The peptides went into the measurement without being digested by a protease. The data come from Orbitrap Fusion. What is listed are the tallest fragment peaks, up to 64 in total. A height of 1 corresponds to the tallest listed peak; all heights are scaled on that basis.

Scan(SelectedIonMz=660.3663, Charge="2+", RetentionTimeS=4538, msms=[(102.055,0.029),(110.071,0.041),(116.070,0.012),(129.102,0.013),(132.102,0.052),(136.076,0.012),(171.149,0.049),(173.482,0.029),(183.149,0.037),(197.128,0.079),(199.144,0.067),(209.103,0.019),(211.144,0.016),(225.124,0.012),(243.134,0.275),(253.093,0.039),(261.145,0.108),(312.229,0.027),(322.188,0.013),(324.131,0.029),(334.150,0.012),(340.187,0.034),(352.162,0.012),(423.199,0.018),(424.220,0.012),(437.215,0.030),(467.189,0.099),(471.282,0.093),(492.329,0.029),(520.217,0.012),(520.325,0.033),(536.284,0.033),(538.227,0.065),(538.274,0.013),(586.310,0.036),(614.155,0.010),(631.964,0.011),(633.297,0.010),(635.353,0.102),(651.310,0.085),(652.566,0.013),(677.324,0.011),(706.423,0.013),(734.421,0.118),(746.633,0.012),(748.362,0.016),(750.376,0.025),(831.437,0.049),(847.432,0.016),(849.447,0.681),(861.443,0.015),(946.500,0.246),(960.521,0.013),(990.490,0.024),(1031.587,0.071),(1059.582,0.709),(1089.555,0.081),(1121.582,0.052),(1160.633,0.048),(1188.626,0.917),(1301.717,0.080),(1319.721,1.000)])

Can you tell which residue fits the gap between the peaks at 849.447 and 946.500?
Spacing 97.053 -> proline (P), residue mass 97.053.

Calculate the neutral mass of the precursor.
1318.718 Da, where the mass equals 2 times (m/z − 1.00728).

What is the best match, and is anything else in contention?
1. VVIAHDVDPIEL: 99%

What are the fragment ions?
- immonium E, 102.055
- immonium H, 110.071
- y1, 132.102
- a2, 171.149
- internal-PI-CO, 183.149
- b2, 199.144
- internal-AH, 209.103
- internal-PI, 211.144
- y2-H2O, 243.134
- internal-HD, 253.093
- y2, 261.145
- b3, 312.229
- internal-IAH, 322.188
- internal-AHD, 324.131
- internal-PIE, 340.187
- internal-HDV, 352.162
- internal-AHDV, 423.199
- internal-IAHD, 437.215
- internal-HDVD, 467.189
- y4, 471.282
- a5, 492.329
- b5, 520.325
- y5, 586.310
- b6, 635.353
- a7, 706.423
- b7, 734.421
- b8-H2O, 831.437
- b8, 849.447
- b9, 946.500
- y9-H2O, 990.490
- a10, 1031.587
- b10, 1059.582
- y10, 1121.582
- a11, 1160.633
- b11, 1188.626
- p, 1319.721